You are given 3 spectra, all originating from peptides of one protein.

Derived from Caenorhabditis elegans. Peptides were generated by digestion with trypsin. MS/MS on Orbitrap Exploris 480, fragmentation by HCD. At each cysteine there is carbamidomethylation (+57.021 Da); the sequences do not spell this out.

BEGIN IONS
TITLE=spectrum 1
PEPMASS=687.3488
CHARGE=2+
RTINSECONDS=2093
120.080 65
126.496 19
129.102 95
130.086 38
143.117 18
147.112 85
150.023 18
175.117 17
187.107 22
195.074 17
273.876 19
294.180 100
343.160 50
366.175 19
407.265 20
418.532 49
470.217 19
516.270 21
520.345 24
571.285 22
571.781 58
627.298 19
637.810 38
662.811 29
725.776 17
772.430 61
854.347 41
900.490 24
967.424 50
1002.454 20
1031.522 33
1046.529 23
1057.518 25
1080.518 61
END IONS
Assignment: VDQMQHDILFK
How sure: high
Alternatives: none
Identified fragments:
imm(F)	120.080
y1-H2O	129.102
y1-NH3	130.086
y1	147.112
a2	187.107
y2	294.180
b3	343.160
int HDI	366.175
y3	407.265
y8^2	516.270
y4	520.345
y9-H2O^2	571.285
y9-NH3^2	571.781
y10^2	637.810
y6	772.430
b7	854.347
y7	900.490
b8	967.424
y8	1031.522
b9	1080.518

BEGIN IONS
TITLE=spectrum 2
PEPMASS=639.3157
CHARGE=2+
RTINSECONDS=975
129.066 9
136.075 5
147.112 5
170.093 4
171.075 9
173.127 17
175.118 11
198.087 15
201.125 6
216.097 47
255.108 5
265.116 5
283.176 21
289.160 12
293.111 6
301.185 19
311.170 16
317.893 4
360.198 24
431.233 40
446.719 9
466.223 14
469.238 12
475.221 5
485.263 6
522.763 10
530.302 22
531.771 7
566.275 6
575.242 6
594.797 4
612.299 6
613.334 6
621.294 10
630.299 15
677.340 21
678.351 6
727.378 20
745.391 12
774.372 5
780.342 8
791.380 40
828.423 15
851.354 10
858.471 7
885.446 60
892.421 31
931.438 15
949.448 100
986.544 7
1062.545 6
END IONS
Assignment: AGSLGTNM[Oxidation]VAANR
How sure: high
Alternatives: none
Identified fragments:
b2	129.066
int SL-CO	173.127
y1	175.118
b3-H2O	198.087
int SL	201.125
b3	216.097
y2	289.160
b4-H2O	311.170
y3	360.198
y4	431.233
y8^2	446.719
y9-H2O^2	466.223
b6-H2O	469.238
y9^2	475.221
y10-H2O^2	522.763
y5	530.302
y10^2	531.771
y11-H2O^2	566.275
y12-H2O^2	594.797
y6-CH4SO	613.334
y6	677.340
y7-CH4SO	727.378
y7	791.380
y8-CH4SO	828.423
y9-CH4SO	885.446
y8	892.421
y9-H2O	931.438
y9	949.448
y10	1062.545

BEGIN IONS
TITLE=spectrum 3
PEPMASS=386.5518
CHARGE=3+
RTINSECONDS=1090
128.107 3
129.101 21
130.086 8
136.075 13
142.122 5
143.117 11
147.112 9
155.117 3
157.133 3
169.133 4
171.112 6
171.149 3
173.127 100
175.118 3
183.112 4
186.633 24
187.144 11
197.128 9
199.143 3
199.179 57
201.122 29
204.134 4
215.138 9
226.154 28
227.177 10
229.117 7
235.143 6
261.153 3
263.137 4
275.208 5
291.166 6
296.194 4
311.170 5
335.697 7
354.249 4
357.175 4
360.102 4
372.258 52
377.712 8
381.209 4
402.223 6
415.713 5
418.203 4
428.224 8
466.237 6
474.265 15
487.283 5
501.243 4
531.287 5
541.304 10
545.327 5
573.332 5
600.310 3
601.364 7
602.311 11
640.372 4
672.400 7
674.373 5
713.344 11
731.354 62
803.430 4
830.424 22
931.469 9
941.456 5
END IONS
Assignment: ILTVEDDPKK
How sure: high
Alternatives: none
Identified fragments:
y1-H2O	129.101
y1-NH3	130.086
y1	147.112
int TV-CO	173.127
int TV-H2O	183.112
y3^2	186.633
int LT-CO	187.144
int LT-H2O	197.128
a2	199.179
int TV	201.122
int LT	215.138
int PK	226.154
b2	227.177
int VE	229.117
y4-H2O^2	235.143
y2	275.208
y3-H2O	354.249
y6-H2O^2	357.175
int EDD	360.102
y3	372.258
y7^2	415.713
y8^2	466.237
y4	487.283
y5	602.311
y6-H2O	713.344
y6	731.354
y7	830.424
y8	931.469

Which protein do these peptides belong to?
Transcriptional regulator ATRX homolog (xnp-1, Q9U7E0).

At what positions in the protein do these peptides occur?
ILTVEDDPKK (595-604), AGSLGTNMVAANR (1052-1064), VDQMQHDILFK (1250-1260).

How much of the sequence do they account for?
3% (34 of 1359 residues).